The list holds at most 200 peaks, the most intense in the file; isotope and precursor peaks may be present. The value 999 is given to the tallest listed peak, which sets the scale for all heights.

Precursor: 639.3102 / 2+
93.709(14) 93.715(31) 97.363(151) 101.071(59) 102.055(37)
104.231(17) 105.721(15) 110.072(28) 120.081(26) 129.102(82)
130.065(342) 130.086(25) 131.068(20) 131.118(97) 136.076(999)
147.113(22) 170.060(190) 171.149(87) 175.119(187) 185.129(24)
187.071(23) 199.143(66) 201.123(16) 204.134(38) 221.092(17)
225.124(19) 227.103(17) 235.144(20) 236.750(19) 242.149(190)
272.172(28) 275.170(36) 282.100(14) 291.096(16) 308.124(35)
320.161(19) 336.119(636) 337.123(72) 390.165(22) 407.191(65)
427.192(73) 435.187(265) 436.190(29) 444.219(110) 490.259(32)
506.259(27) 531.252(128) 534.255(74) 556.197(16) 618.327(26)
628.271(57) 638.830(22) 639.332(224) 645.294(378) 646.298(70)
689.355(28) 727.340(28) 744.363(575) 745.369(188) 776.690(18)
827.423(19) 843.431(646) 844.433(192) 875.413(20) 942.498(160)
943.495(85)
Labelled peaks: {"136.076": "imm. Y", "843.431": "y8", "336.119": "b3", "744.363": "y7", "645.294": "y6", "435.187": "b4", "844.433": "y8 13C", "745.369": "y7 13C", "175.119": "y1", "942.498": "y9", "531.252": "y5", "444.219": "y4", "171.149": "int. VV-CO", "943.495": "y9 13C", "534.255": "b5", "427.192": "y4-NH3", "337.123": "b3 13C", "646.298": "y6 13C", "199.143": "int. VV", "407.191": "a4", "628.271": "y6-NH3", "308.124": "a3", "436.190": "b4 13C", "727.340": "y7-NH3", "506.259": "a5", "320.161": "int. GYV", "221.092": "int. GY"}
Rank 1: DGYVVVNSPGDR - 0.99
PTMs: none; Chemical formula: C54H84N16O20; Theoretical neutral mass: 1276.6048 Da; Precursor mass error: +0.8 ppm; Share of listed intensity explained: 72%; Bond coverage: 7 of 11; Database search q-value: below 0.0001; Protein: L-carnitine dehydratase/bile acid-inducible protein F (Pden_3227, A1B714); Position in protein: 256-267; Measured neutral mass: 1276.606 Da; Residues whose order the peaks leave open: D1-Y3, P9-D11

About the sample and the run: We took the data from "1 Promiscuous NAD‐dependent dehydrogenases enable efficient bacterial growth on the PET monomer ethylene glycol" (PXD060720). The material is from Paracoccus denitrificans SD1. Experimental condition: material: cells. Digestion of the proteins employed trypsin. MS2 spectra: HCD, acquired on Orbitrap Exploris 480.